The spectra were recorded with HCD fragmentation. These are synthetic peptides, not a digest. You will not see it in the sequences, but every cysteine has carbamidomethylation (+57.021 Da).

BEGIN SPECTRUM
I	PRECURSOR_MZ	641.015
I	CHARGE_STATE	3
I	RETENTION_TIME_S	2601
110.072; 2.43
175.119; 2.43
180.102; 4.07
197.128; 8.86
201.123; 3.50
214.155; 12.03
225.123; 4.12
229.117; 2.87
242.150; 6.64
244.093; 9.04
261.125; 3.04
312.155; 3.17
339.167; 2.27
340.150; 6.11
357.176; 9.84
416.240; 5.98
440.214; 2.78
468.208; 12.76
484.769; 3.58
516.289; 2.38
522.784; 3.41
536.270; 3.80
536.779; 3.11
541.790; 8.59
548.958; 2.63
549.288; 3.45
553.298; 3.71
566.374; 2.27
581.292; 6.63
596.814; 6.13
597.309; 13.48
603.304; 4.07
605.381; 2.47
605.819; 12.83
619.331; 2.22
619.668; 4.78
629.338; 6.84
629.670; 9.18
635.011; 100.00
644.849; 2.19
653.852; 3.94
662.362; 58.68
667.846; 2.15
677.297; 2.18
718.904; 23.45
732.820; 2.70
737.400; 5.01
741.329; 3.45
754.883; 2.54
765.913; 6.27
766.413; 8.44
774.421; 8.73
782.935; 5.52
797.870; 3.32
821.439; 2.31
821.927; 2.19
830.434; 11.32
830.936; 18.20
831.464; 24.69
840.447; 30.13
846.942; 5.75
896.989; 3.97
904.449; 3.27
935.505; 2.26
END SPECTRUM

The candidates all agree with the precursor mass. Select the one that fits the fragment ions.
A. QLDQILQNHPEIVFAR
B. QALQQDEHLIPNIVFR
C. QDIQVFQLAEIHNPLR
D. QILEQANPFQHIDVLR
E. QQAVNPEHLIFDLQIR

(A)

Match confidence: very strong
Assignments:
ion	m/z
y1	175.12
y5	605.38
y7^2+	416.24
y8^2+	484.77
y9^2+	541.79
y10^2+	605.82
y11^2+	662.36
y12^2+	718.90
y13^2+	782.94
y14^2+	840.45
y15^2+	896.99
b2	242.15
b3	357.18
y10-H2O^2+	596.81
y10-NH3^2+	597.31
y11-NH3^2+	653.85
y13-NH3^2+	774.42
b2-NH3	225.12
b3-H2O	339.17
b3-NH3	340.15
b4-NH3	468.21
b5-NH3	581.29
b9-H2O^2+	536.78
a2	214.16
parent-H2O^3+	635.01
int LD-CO	201.12
int LD	229.12
int DQ	244.09
immonium H	110.07